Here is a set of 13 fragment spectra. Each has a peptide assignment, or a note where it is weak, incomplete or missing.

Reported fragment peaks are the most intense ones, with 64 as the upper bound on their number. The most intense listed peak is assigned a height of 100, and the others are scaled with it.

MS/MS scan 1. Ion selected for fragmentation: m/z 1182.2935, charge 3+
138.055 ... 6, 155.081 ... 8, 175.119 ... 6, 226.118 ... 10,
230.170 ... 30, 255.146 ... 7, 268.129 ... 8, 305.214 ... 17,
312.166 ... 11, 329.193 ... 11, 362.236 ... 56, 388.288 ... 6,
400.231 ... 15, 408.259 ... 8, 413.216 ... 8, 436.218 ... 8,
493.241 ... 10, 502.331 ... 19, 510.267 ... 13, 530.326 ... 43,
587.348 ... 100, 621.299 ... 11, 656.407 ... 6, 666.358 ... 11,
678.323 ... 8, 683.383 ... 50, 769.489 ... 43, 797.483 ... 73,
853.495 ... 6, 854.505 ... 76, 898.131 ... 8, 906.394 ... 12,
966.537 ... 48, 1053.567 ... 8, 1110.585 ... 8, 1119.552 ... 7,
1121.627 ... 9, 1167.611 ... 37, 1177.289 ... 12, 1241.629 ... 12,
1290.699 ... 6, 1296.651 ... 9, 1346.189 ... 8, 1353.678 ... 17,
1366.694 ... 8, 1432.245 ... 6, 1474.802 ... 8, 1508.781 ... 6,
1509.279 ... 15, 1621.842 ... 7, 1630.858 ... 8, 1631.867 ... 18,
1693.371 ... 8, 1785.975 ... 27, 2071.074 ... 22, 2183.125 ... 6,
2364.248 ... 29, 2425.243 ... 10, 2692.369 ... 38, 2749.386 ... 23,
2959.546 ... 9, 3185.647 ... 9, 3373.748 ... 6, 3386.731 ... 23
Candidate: not identified
Neutral mass: 3543.859 Da

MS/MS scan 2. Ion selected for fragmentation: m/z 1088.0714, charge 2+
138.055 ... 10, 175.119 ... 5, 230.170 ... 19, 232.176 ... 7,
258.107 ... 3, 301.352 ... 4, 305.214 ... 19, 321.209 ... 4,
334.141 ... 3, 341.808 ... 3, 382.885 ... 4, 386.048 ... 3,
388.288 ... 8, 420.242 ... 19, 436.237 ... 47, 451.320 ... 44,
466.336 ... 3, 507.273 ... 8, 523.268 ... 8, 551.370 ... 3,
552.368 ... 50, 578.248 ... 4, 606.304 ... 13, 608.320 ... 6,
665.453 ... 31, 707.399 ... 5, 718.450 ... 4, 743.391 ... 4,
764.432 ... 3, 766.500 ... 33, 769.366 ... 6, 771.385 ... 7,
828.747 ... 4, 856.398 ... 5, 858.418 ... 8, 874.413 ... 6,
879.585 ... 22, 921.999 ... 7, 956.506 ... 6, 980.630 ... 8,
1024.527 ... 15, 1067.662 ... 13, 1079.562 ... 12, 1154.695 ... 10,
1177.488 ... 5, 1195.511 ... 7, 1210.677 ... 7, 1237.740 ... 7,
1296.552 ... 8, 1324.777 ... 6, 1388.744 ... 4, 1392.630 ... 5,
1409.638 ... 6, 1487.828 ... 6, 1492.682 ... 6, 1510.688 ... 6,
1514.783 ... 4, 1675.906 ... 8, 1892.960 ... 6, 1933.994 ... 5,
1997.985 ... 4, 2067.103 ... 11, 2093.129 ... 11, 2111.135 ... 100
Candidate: (+304.21)-DSTYSM(+31.99)SSTLTLTK(+304.21) (high)
Theoretical neutral mass: 2174.1274 Da; Neutral mass: 2174.128 Da
Ions assigned: whole tag = 305.214, b1 = 420.242, y1 = 451.320, b2 = 507.273, y2 = 552.368, b3 = 608.320, y3 = 665.453, a4 = 743.391, y4 = 766.500, b4 = 771.385, b5 = 858.418, y5 = 879.585, y6 = 980.630, y7 = 1067.662, prec-NH3 2+ = 1079.562, y8 = 1154.695, b8 = 1195.511, b9 = 1296.552, b10 = 1409.638, b11-H2O = 1492.682, b11 = 1510.688

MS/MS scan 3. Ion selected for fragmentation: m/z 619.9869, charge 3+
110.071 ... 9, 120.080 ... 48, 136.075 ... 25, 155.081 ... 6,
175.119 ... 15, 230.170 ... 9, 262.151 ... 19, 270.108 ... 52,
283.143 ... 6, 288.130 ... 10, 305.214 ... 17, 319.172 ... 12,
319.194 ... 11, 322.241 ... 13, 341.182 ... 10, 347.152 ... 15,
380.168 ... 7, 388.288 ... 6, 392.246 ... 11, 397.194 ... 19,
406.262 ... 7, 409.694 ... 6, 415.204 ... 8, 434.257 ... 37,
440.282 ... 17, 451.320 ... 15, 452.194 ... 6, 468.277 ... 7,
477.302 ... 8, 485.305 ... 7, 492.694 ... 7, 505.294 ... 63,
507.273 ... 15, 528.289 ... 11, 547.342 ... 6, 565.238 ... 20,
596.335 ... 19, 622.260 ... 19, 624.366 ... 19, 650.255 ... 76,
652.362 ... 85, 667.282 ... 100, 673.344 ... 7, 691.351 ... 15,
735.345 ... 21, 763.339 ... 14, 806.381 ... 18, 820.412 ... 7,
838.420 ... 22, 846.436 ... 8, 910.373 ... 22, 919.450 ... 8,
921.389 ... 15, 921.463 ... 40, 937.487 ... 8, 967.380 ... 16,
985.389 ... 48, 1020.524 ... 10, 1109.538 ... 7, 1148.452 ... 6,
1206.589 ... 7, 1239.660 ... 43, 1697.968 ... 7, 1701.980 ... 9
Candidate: (+304.21)-EAFPGDVFYLH(+15.99)SR (high)
Theoretical neutral mass: 1856.9382 Da; Neutral mass: 1856.939 Da
Ions assigned: imm H = 110.071, imm F = 120.080, imm Y = 136.075, internal PG = 155.081, y1 = 175.119, y2 = 262.151, internal PGD = 270.108, whole tag = 305.214, y3-H2O = 397.194, a1 = 406.262, y3 = 415.204, b1 = 434.257, a2 = 477.302, b2 = 505.294, y4 = 528.289, a3 = 624.366, b3 = 652.362, y5-H2O = 673.344, y5 = 691.351, y6-H2O = 820.412, y6 = 838.420, b6 = 921.463, y7 = 937.487, b7 = 1020.524, y9 = 1109.538, y10 = 1206.589

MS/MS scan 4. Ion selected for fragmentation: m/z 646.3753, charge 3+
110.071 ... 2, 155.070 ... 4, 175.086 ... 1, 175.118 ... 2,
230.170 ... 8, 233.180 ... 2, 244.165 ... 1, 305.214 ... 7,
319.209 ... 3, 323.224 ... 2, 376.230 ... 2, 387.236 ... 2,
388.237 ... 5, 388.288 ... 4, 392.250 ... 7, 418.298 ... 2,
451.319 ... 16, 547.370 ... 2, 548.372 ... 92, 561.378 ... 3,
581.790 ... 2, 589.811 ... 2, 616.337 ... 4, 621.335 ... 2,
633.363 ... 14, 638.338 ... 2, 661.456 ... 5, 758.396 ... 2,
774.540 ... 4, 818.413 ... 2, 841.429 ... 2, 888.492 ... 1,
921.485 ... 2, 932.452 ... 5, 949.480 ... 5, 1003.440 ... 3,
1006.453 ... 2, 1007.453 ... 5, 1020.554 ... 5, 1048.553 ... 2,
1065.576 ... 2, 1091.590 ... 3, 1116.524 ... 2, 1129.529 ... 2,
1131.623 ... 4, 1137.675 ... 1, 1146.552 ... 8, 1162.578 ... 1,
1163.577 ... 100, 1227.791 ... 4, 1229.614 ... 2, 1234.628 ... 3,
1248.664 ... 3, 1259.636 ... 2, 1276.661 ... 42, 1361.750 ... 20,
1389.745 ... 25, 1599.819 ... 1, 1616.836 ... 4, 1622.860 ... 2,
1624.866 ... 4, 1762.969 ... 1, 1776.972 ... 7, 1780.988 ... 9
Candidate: (+304.21)-GRDW(+15.99)NVDLIPK(+304.21) (moderate)
Neutral mass: 1936.104 Da
Ions assigned: whole tag = 305.214, y1 = 451.319, y2 = 548.372, b3-NH3 = 616.337, b3 = 633.363, y3 = 661.456, y4 = 774.540, b4-NH3 = 818.413, a5 = 921.485, b5-NH3 = 932.452, b5 = 949.480, a6 = 1020.554, b6 = 1048.553, b7-NH3 = 1146.552, b7 = 1163.577, a8 = 1248.664, b8-NH3 = 1259.636, b8 = 1276.661, a9 = 1361.750, b9 = 1389.745

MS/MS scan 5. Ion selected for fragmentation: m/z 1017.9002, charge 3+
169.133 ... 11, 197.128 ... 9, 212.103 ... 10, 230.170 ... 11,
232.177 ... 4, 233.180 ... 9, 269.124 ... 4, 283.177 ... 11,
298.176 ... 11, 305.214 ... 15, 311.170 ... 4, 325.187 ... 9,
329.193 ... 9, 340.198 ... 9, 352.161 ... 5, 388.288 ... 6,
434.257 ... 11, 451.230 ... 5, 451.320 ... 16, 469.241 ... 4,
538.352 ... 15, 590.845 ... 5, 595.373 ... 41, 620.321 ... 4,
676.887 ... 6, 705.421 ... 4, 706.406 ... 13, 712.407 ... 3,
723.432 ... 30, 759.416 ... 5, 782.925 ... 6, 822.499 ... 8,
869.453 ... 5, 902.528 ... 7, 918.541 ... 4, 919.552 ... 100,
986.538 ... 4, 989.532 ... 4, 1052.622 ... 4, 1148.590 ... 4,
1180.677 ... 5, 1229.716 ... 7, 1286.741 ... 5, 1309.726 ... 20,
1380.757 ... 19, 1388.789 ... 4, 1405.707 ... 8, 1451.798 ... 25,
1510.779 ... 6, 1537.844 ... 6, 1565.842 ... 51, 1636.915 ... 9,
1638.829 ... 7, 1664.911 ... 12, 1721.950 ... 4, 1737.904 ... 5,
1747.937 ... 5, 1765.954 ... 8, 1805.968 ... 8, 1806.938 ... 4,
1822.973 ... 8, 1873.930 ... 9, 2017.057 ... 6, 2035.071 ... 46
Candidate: (+304.21)-EGEK(+304.21)GAEAANVTGPGGVPVQGSK(+304.21) (very high)
Theoretical neutral mass: 3050.6818 Da; Neutral mass: 3050.679 Da
Ions assigned: internal VP-CO = 169.133, internal VP = 197.128, internal GPG = 212.103, internal GPGG = 269.124, whole tag = 305.214, internal PGGV = 311.170, internal PVQ = 325.187, b1 = 434.257, y1 = 451.320, internal PVQGS = 469.241, y2 = 538.352, b6 2+ = 590.845, y3 = 595.373, b3 = 620.321, y4-H2O = 705.421, y4-NH3 = 706.406, y4 = 723.432, y5 = 822.499, y6-NH3 = 902.528, y6 = 919.552, b4 = 1052.622, b6 = 1180.677, y10 = 1229.716, y11 = 1286.741, b7 = 1309.726, b8 = 1380.757, b9 = 1451.798, a10 = 1537.844, b10 = 1565.842, a11 = 1636.915, b11 = 1664.911, b12-H2O = 1747.937, b12 = 1765.954, b13 = 1822.973, b16-NH3 = 2017.057

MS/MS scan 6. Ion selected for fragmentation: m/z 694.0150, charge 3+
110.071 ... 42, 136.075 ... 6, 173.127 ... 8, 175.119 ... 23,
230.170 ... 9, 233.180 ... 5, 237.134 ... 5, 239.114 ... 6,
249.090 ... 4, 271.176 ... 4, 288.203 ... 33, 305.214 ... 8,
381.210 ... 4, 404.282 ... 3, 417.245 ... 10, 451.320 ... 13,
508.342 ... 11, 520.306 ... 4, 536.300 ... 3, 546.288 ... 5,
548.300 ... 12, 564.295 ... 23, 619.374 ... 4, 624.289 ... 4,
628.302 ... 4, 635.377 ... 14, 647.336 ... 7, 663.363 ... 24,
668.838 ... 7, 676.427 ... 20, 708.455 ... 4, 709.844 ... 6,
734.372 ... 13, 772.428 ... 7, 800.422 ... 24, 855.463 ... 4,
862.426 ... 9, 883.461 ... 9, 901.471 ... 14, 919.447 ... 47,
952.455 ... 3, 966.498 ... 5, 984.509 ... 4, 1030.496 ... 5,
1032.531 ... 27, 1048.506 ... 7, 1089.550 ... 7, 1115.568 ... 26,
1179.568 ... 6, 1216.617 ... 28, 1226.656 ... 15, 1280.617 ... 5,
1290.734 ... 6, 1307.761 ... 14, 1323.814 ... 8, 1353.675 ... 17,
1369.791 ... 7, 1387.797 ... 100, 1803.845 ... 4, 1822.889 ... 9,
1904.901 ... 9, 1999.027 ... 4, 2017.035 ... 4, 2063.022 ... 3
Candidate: unassigned
Neutral mass: 2079.023 Da

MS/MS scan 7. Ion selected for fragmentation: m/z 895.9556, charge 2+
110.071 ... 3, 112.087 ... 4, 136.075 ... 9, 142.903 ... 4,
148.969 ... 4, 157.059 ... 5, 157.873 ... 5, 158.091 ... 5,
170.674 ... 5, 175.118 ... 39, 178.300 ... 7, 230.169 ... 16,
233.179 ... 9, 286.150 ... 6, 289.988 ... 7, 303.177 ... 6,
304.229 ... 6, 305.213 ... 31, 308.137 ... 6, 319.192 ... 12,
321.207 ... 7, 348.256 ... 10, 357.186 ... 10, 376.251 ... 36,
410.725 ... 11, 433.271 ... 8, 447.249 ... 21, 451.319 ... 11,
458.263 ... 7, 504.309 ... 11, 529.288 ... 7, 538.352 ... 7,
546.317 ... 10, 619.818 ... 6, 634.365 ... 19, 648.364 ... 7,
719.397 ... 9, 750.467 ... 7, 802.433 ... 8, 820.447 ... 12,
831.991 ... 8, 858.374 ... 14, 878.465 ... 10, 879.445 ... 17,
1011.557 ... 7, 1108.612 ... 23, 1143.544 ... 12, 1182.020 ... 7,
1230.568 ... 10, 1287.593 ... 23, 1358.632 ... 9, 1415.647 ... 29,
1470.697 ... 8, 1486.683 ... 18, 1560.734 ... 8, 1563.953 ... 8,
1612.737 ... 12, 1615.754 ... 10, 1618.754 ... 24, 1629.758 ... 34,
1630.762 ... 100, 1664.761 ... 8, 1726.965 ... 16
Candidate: (+304.21)-AGAGSATLSM(+31.99)AYAGAR (high)
Theoretical neutral mass: 1789.8953 Da; Neutral mass: 1789.897 Da
Ions assigned: imm R-NH3 = 112.087, imm Y = 136.075, y1-NH3 = 158.091, y1 = 175.118, y3-NH3 = 286.150, y3 = 303.177, whole tag = 305.213, a1 = 348.256, y4-NH3 = 357.186, b1 = 376.251, b2 = 433.271, b3 = 504.309, b5 = 648.364, b6 = 719.397, b7-H2O = 802.433, b7 = 820.447, y8 = 858.374, y11 = 1143.544, y12 = 1230.568, y13 = 1287.593, y14 = 1358.632, y15 = 1415.647

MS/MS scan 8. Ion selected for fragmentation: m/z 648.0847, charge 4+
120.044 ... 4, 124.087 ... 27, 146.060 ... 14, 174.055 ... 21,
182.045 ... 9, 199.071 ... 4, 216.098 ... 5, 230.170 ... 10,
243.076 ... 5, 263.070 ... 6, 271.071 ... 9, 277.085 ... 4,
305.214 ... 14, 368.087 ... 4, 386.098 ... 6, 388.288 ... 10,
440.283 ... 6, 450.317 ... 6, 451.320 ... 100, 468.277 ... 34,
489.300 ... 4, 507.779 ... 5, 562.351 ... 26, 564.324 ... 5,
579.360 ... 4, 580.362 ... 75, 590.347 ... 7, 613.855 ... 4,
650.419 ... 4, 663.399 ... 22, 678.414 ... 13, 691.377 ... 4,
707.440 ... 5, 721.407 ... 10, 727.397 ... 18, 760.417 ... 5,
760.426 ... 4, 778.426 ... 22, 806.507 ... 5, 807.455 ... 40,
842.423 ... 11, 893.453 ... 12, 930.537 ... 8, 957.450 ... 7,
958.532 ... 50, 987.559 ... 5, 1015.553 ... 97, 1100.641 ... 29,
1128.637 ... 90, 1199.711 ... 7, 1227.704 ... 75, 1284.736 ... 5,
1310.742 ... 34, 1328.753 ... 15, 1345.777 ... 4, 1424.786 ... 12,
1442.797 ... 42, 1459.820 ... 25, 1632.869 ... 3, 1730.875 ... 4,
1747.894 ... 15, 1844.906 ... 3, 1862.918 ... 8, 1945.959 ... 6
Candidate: (+304.21)-YPIEHGIITNW(+3.99)DDM(+15.99)EK(+304.21) (high)
Theoretical neutral mass: 2588.3078 Da; Neutral mass: 2588.310 Da
Ions assigned: internal TN = 216.098, internal DM(+15.99) = 263.070, internal M(+15.99)E = 277.085, whole tag = 305.214, a1 = 440.283, y1 = 451.320, b1 = 468.277, y2-H2O = 562.351, y2 = 580.362, a3 = 650.419, y3-CH4SO = 663.399, b3 = 678.414, y3 = 727.397, y4-CH4SO = 778.426, b4 = 807.455, y4 = 842.423, y5-CH4SO = 893.453, y5 = 957.450, a8 = 1199.711, b8 = 1227.704, b9-H2O = 1310.742, b9 = 1328.753, b10-H2O = 1424.786, b10 = 1442.797, b11 = 1632.869, b12-NH3 = 1730.875, b12 = 1747.894, b13-H2O = 1844.906, b13 = 1862.918, b14-CH4SO = 1945.959

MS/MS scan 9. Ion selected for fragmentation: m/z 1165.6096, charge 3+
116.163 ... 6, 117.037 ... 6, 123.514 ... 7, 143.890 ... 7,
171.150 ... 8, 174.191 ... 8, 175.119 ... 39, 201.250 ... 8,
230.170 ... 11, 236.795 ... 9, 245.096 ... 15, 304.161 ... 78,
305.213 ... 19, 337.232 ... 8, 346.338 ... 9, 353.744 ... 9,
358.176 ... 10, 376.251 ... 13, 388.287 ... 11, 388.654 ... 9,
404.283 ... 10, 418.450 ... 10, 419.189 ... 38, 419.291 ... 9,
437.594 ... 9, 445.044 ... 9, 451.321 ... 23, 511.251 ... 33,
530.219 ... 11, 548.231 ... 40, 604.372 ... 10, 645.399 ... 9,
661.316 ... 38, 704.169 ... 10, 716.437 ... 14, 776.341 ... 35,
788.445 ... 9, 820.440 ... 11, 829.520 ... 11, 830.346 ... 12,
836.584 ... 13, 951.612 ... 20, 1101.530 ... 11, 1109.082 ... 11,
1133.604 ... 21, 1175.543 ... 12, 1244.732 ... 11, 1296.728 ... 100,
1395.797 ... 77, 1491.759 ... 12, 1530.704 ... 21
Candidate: [+304.2071]-VK[+304.2071]DTEDVPM[+15.9949]ILVGN[+0.9840]K[+304.2071]C[+45.9877]DLEDER selected as M+1 (low) or [+304.2071]-VK[+304.2071]DTEDVPM[+15.9949]ILVGNK[+304.2071]C[+45.9877]DLEDER selected as M+2 (very low) or [+304.2071]-VK[+304.2071]DTEDVP[+15.9949]MILVGNK[+304.2071]C[+45.9877]DLEDER selected as M+2 (very low)
Neutral mass: 3493.807 Da (M+1 peak)
Ions assigned (top candidate): y1 = 175.119, internal PM[+15.9949] = 245.096, y2 = 304.161, whole tag = 305.213, b1 = 404.283, y3 = 419.189, y4-H2O = 530.219, y4 = 548.231, y5 = 661.316, y6 = 776.341, b9 2+ = 820.440, b2 = 836.584, b3 = 951.612, b6 = 1296.728, b7 = 1395.797

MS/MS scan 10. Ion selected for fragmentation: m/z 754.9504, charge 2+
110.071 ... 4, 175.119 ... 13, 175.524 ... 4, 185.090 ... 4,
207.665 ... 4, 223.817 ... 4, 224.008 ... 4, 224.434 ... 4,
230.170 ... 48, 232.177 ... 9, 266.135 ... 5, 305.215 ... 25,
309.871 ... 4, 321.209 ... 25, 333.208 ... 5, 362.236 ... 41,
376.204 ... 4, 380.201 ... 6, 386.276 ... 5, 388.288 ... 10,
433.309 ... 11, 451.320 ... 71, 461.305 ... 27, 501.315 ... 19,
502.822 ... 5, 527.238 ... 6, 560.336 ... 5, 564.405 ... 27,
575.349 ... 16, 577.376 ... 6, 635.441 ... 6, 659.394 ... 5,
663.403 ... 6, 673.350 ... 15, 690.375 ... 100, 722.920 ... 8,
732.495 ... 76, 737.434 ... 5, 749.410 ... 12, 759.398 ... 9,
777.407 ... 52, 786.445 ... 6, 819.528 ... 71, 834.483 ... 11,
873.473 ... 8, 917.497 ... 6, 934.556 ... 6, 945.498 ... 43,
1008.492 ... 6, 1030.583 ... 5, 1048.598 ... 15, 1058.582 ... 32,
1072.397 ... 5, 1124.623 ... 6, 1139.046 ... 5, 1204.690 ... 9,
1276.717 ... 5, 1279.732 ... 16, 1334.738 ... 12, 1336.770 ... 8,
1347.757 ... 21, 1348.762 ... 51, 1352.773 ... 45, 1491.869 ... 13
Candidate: (+304.21)-GVNDSPALK(+304.21) (very high)
Theoretical neutral mass: 1507.8855 Da; Neutral mass: 1507.886 Da
Ions assigned: whole tag = 305.215, b1 = 362.236, a2 = 433.309, y1 = 451.320, b2 = 461.305, y2 = 564.405, b3 = 575.349, y3 = 635.441, b4-NH3 = 673.350, b4 = 690.375, y4 = 732.495, a5 = 749.410, b5-H2O = 759.398, b5 = 777.407, y5 = 819.528, a7 = 917.497, y6 = 934.556, b7 = 945.498, y7-H2O = 1030.583, y7 = 1048.598, b8 = 1058.582

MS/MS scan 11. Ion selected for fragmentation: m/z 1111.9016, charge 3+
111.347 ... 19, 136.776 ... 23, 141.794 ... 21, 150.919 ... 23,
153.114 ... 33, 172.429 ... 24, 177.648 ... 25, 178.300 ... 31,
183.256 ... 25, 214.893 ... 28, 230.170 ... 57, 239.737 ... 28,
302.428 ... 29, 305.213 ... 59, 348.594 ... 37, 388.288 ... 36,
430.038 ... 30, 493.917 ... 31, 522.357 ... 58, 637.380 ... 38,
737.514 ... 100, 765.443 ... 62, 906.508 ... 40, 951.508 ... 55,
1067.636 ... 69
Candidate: [+304.2071]-K[+304.2071]GTGDC[+45.9877]SDEEVDGK[+304.2071]ADGADAK[+304.2071] selected as M+3 (moderate)
Neutral mass: 3332.683 Da (M+3 peak)
Ions assigned: whole tag = 305.213, y2 = 522.357, y3 = 637.380, b1 = 737.514, y5 = 765.443, y7 = 951.508, b5 = 1067.636

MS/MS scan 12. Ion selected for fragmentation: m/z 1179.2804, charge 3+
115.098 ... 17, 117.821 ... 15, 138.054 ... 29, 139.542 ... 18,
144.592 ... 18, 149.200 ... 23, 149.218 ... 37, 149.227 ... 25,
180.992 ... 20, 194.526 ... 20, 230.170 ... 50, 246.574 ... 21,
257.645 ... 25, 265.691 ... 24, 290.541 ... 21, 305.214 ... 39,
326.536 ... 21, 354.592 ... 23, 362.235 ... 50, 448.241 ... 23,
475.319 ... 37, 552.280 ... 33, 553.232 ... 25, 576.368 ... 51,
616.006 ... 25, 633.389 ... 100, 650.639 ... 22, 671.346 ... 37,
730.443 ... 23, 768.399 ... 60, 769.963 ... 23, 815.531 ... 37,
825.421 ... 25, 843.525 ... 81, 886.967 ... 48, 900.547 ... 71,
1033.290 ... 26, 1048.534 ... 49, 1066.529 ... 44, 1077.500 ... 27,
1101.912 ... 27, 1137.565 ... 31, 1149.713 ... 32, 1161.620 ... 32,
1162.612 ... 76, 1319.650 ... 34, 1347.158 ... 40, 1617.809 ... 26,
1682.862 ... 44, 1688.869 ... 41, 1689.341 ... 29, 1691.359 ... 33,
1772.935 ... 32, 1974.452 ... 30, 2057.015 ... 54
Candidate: (+304.21)-GLTGPIGP(+15.99)P(+15.99)GP(+15.99)AGAP(+15.99)GDK(+304.21)GEAGPSGPP(+15.99)GPTGAR (very low)
Neutral mass: 3534.819 Da
Ions assigned: whole tag = 305.214, b1 = 362.235, b2 = 475.319, b3 = 576.368, b4 = 633.389, y7 = 671.346, b5 = 730.443, y8 = 768.399, a6 = 815.531, y9 = 825.421, b6 = 843.525, b7 = 900.547, y12 = 1066.529, y13 = 1137.565, y27 2+ = 1347.158

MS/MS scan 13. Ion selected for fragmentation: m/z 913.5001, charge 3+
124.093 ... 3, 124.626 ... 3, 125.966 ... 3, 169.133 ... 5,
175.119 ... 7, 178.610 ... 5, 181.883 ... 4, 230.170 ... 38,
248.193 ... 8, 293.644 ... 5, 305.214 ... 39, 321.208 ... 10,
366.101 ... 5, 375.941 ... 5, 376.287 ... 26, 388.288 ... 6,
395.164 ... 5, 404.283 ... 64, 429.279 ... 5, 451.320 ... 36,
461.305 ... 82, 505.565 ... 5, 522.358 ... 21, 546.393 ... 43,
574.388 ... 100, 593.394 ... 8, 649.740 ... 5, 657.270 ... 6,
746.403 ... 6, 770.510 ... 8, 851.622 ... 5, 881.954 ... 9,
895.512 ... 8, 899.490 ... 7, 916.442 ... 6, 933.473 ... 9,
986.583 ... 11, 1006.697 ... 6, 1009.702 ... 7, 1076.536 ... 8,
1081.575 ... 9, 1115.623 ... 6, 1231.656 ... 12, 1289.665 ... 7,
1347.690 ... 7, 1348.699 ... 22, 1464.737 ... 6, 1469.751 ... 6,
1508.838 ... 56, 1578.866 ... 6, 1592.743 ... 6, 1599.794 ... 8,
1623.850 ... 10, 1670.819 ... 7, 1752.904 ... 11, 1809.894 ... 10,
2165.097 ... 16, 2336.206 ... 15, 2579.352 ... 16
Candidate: (+304.21)-VGIPVTDEN(+0.98)GTRLGESTNAAK(+304.21) (very high)
Theoretical neutral mass: 2737.4743 Da; Neutral mass: 2737.478 Da
Ions assigned: whole tag = 305.214, a1 = 376.287, b1 = 404.283, y1 = 451.320, b2 = 461.305, y2 = 522.358, a3 = 546.393, b3 = 574.388, y3 = 593.394, internal PVTDEN(+0.98) = 657.270, y12-NH3 2+ = 746.403, b5 = 770.510, y6 = 895.512, b7 = 986.583, y8 = 1081.575, b8 = 1115.623, y12 = 1508.838, y13 = 1623.850, y14 = 1752.904, y18 = 2165.097

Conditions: Species sampled: Mus musculus. Enzyme: trypsin. Instrument = Orbitrap Fusion Lumos.